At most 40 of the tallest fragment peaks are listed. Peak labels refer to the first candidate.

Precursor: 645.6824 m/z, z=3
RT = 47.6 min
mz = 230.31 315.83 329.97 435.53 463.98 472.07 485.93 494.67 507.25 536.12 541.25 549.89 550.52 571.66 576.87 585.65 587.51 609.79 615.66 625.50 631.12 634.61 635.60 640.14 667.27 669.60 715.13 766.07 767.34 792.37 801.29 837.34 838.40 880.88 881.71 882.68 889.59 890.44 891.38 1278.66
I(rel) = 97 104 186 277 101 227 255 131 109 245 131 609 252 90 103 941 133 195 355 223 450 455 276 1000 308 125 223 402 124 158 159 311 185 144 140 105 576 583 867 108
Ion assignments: 329.97 -> b(2)^2, 435.53 -> b(4)^2, 485.93 -> b(5)^2, 507.25 -> y(4), 541.25 -> b(6)-NH3^2 or b(6)-H2O^2, 549.89 -> b(6)^2, 585.65 -> b(7)^2, 587.51 -> b(1), 634.61 -> b(8)^2, 667.27 -> y(5), 715.13 -> b(9)^2, 792.37 -> b(11)-NH3^2 or b(11)-H2O^2, 801.29 -> b(11)^2, 837.34 -> y(7), 838.40 -> y(7) isotope, 880.88 -> b(12)^2
Sequences that fit: {"(tmt)-K(tmt)APNTQAVC(cam)TAC(cam)R": "99%"}
Chemical formula: C74[13C]8H141N23[15N]2O24S2
Calculated monoisotopic mass: 1934.0232 Da
Share of listed intensity explained: 40%
Bonds covered: 10 of 12
From protein: At2g23090-like zinc-binding domain-containing protein (PAPYR_4991, A0ABQ8UNU9)
Observed mass: 1934.025 Da
Order taken from the database: P3-N4, T10-A11

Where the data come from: The sample comes from Paratrimastix pyriformis. Sample conditions: material: cells; tmt channels: differential centrifugation subcellular fractions (LOPIT). Protein digestion was performed with trypsin. Acquired on Orbitrap Fusion with CID. The fragment scans are low resolution (about ±0.5 m/z).